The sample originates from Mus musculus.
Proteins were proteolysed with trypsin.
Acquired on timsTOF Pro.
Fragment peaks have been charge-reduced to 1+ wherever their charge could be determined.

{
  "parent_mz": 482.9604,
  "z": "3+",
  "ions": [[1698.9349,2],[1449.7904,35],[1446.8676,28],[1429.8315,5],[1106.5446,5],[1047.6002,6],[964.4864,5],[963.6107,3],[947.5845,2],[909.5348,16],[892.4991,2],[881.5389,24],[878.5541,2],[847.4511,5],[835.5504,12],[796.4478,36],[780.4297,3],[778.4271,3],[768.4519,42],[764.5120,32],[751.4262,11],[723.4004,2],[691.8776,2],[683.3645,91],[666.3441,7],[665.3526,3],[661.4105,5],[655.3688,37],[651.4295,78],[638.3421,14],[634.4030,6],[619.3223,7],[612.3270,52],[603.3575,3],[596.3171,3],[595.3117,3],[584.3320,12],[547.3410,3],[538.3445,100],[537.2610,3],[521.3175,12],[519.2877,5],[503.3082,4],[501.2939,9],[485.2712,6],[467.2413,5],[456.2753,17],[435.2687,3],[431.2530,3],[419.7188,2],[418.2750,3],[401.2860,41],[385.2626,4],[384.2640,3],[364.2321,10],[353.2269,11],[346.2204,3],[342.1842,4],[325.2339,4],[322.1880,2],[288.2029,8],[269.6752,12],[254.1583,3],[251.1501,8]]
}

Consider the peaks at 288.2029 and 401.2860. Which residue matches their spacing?
Here the gap is 113.0831, a match for leucine or isoleucine (L/I) with its residue mass of 113.0841.

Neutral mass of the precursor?
In daltons, 1445.859, from (m/z − 1.00728) × 3.

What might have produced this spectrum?
RPVMQALLHIIR (near certain, 99%)

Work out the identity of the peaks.
251.1501,internal LH
254.1583,b2
269.6752,y4 2+
288.2029,y2
325.2339,a3
342.1842,b6 2+
353.2269,b3
364.2321,internal LLH
384.2640,y3-NH3
401.2860,y3
418.2750,y7 2+
435.2687,internal ALLH
467.2413,b4-NH3
521.3175,y4-NH3
538.3445,y4
584.3320,a5
612.3270,b5
634.4030,y5-NH3
651.4295,y5
655.3688,a6
665.3526,b6-H2O
666.3441,b6-NH3
683.3645,b6
764.5120,y6
768.4519,a7
778.4271,b7-H2O
796.4478,b7
835.5504,y7
881.5389,a8
892.4991,b8-NH3
909.5348,b8
963.6107,y8
1446.8676,precursor

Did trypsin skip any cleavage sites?
Missed sites: 0.